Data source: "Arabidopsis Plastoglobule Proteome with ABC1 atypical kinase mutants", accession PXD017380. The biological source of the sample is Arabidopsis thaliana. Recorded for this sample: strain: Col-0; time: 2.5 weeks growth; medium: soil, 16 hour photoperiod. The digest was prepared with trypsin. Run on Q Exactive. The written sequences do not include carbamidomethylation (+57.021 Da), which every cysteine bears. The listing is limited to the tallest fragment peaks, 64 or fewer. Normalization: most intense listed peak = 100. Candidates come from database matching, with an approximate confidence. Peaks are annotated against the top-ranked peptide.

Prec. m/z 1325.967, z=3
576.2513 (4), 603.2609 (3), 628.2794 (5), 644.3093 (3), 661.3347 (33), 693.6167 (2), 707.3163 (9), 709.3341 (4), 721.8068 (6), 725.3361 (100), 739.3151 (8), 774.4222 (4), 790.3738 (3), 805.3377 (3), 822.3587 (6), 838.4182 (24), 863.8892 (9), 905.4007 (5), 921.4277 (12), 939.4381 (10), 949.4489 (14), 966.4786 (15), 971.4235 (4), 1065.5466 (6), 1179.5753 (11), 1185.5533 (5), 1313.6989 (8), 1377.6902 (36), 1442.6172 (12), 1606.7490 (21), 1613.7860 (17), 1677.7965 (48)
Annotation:
725.34,y6
1677.80,y15
1377.69,y12
661.33,y6-CH4SO
838.42,y7
1606.75,y14
966.48,y8
949.45,y8-NH3
1442.62,b13
921.43,b9-H2O
1179.58,y10
939.44,b9
739.32,b7
1313.70,y12-CH4SO
822.36,b8-H2O
1065.55,y9
628.28,y5
576.25,b6
774.42,y7-CH4SO
First choice: MGGTTQYTVNNQM[Oxidation]VNATLMNIADNPTNVQLPGM[Oxidation]YNK
ID confidence: high
Close rivals: none
PTMs: oxidation on M13 and oxidation on M33 | Calculated monoisotopic mass: 3974.8271 Da | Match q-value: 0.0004 | Residues whose order the peaks leave open: M1-Q6, T8-V9, N10-M13, V14-I21, D23-N24, P25-T26, G32-K36